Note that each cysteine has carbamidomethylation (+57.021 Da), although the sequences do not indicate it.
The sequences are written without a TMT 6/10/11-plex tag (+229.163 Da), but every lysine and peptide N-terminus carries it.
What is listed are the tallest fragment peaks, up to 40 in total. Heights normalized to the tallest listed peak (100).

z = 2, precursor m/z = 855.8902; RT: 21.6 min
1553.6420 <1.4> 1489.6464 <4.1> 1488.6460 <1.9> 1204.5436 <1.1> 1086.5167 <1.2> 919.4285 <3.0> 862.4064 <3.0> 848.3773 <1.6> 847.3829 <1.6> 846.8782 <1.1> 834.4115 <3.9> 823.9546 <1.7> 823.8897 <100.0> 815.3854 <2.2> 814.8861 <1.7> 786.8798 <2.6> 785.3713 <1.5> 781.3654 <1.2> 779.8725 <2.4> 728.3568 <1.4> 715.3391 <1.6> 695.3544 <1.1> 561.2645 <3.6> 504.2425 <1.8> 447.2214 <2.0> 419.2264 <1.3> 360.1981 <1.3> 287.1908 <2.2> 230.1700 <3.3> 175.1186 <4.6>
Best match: GCGGPGFGPGMM[+15.9949]GQR [90%] / GCGGPGFGPGM[+15.9949]MGQR [5%]
PTMs: oxidation on M12
Elemental formula: C67[13C]4H112N21[15N]O21S3
Matched intensity: 86%
Backbone bonds with an ion: 10 of 14
Measured neutral mass: 1709.766 Da
Order not shown by the fragments: P5-G6, P9-M11, G13-Q14
Ion assignments for the first candidate: y1 at 175.1186, intact tag at 230.1700, b1 at 287.1908, y3 at 360.1981, a2 at 419.2264, b2 at 447.2214, b3 at 504.2425, b4 at 561.2645, b6 at 715.3391, y8-CH4SO at 785.3713, prec-CH4SO^2 at 823.8897, a7 at 834.4115, prec-H2O^2 at 846.8782, prec-H2O^2 13C at 847.3829, b7 at 862.4064, b8 at 919.4285, y11-CH4SO at 1086.5167, b11 at 1204.5436

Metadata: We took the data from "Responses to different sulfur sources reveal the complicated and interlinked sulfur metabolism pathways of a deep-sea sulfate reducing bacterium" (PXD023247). Origin (species): Oceanidesulfovibrio marinus. The sample: run type: fraction series; strain: CS1; material: cells. The peptides result from digestion with trypsin. MS instrument: Q Exactive Plus | fragmentation: HCD.